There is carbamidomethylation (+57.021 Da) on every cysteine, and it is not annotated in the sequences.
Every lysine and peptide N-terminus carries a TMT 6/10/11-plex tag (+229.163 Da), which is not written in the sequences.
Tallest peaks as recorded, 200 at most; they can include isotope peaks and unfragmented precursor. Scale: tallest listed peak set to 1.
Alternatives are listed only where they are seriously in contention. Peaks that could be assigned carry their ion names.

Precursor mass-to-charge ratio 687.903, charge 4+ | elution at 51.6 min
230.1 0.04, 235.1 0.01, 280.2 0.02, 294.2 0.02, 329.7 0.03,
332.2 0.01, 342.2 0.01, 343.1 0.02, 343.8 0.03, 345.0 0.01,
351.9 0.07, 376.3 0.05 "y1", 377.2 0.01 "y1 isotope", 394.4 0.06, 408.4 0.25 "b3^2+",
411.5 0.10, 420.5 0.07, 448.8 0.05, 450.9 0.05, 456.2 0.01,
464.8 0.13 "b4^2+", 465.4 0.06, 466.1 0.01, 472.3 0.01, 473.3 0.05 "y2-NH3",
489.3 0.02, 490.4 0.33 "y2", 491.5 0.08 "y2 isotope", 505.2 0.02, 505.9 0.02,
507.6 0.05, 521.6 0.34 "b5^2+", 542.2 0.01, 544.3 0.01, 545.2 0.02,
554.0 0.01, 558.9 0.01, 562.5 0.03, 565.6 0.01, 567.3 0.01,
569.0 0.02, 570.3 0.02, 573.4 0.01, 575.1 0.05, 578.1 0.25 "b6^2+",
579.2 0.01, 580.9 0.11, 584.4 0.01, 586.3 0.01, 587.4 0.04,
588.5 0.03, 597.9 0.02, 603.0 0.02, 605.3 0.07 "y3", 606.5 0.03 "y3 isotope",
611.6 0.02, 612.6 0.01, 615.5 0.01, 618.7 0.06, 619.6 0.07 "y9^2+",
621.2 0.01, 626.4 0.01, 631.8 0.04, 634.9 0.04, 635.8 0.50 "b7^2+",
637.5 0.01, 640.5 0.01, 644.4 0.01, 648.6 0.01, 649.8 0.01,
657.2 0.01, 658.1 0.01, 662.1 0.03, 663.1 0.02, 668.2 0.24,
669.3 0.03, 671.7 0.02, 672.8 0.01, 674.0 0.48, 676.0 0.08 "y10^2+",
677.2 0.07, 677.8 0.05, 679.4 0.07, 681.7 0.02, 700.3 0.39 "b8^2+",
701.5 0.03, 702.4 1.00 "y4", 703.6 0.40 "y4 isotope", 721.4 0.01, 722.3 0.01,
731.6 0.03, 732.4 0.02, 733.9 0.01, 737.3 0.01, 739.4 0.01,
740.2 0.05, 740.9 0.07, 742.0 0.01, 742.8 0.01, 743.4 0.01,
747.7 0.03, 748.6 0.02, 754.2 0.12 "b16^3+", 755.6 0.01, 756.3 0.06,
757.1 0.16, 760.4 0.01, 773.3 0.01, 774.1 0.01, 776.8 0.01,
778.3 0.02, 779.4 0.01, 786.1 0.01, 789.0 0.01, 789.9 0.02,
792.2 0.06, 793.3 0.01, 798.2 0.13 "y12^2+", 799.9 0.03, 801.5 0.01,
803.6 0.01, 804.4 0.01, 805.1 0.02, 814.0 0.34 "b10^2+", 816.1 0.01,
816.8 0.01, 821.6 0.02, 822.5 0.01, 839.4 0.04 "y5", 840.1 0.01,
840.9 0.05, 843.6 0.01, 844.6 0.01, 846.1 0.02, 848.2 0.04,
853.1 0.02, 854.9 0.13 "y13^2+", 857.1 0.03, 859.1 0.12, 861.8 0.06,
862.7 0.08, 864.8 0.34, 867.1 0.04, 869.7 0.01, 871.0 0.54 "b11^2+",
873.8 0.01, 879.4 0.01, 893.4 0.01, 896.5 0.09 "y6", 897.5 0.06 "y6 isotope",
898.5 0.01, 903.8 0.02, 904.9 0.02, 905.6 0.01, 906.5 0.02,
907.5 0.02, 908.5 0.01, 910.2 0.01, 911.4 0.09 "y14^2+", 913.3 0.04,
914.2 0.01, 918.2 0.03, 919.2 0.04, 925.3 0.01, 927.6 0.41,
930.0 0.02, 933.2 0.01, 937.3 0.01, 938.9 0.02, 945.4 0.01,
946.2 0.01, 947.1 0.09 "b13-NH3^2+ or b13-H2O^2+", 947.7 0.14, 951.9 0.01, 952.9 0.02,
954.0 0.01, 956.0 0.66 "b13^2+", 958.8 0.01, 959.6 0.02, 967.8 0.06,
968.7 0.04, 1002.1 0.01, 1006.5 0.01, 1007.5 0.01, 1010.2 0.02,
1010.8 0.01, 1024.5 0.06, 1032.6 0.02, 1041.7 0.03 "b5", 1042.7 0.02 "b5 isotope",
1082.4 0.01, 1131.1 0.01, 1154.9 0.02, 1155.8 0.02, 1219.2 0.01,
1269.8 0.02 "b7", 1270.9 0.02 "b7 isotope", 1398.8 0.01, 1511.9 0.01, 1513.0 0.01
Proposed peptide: KVEIIIDELNNLGHPDNK (99%)
Modified residues: only the fixed ones; Calculated mass: 2747.5790 Da; Explained intensity: 54%; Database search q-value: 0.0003; From protein: Isoform 2 of Mucosa-associated lymphoid tissue lymphoma translocation protein 1 (MALT1, Q9UDY8-2); Location: 303-320; Protein's organism: Homo sapiens; Stretches of unproven order: K1-E3

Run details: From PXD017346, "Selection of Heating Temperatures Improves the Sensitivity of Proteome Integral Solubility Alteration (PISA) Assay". The origin of the sample is Homo sapiens. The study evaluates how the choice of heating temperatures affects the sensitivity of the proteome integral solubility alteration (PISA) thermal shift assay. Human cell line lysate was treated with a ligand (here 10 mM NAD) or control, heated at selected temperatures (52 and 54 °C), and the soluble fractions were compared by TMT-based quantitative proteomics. The peptides result from digestion with trypsin. How were the spectra acquired? On Orbitrap Fusion, using CID. Fragment tolerance: 0.5 m/z.